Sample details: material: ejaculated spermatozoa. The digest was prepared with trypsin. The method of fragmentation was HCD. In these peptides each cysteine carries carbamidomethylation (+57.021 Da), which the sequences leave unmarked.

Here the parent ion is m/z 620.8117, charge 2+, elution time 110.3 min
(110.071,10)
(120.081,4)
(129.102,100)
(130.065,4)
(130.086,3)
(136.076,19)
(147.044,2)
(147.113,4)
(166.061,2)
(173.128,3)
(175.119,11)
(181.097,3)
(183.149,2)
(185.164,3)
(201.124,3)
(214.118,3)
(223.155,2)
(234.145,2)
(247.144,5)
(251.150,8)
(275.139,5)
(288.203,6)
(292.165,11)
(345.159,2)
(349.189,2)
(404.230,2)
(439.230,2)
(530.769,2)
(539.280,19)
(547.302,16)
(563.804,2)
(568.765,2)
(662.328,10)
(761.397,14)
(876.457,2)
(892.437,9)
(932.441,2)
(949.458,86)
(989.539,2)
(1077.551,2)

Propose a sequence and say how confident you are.
YKGMVDCLVR (0.98)

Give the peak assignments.
imm(Y) (136.08), y(1) (175.12), b(2)-NH3 (275.14), b(2) (292.17), b(3) (349.19), y(9)-NH3²⁺ (530.77), y(9)²⁺ (539.28), y(4) (547.30), y(5) (662.33), y(6) (761.40), y(7) (892.44), y(8) (949.46), y(9) (1077.55)